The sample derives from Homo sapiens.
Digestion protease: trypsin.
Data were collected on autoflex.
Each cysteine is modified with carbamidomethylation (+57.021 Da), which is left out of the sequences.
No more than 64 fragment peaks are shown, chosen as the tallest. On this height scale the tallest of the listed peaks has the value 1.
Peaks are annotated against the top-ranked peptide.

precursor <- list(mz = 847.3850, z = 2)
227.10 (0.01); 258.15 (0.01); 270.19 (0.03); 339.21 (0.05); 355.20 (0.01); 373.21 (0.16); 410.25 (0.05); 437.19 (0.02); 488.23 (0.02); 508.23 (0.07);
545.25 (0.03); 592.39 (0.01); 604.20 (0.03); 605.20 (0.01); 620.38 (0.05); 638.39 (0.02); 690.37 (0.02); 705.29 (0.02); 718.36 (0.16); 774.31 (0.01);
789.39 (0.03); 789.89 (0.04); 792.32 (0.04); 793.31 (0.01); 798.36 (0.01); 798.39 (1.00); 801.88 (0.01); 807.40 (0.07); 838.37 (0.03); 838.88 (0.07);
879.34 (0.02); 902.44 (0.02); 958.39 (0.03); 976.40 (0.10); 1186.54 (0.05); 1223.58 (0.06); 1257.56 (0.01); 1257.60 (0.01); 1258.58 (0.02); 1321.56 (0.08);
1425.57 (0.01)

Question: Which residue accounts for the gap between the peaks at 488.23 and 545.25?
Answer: Between the peaks lies a gap of 57.02, matching glycine (G), for which the residue mass is 57.02.

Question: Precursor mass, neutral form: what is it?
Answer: (m/z − 1.00728) × 2 = 1692.755 Da.

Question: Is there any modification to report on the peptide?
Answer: Yes. Present: phosphorylation on S3.

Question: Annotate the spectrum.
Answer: 798.39 -> p-H3PO4 2+, 718.36 -> b6, 373.21 -> y3, 976.40 -> y9, 1321.56 -> b12, 838.88 -> p-NH3 2+, 508.23 -> b4, 1223.58 -> b12-H3PO4, 1186.54 -> y11, 339.21 -> b3-H3PO4, 620.38 -> b6-H3PO4, 410.25 -> b4-H3PO4, 792.32 -> y7, 545.25 -> y5, 270.19 -> b2, 838.37 -> p-H2O 2+, 958.39 -> y9-H2O, 604.20 -> internal PSSCGD, 437.19 -> b3, 705.29 -> y6, 879.34 -> y8, 902.44 -> b8, 488.23 -> y4, 1257.56 -> y12, 227.10 -> internal PE, 774.31 -> y7-H2O, 355.20 -> y3-H2O

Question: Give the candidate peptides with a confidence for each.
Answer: RLS(+79.97)APLPSSCGDPEK (0.99)

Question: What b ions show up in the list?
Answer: b2, b3, b4, b6, b8 and b12.

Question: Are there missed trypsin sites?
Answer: 1 (after R1).

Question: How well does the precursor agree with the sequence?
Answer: Error in ppm: +0.7 (calculated m/z 847.3844).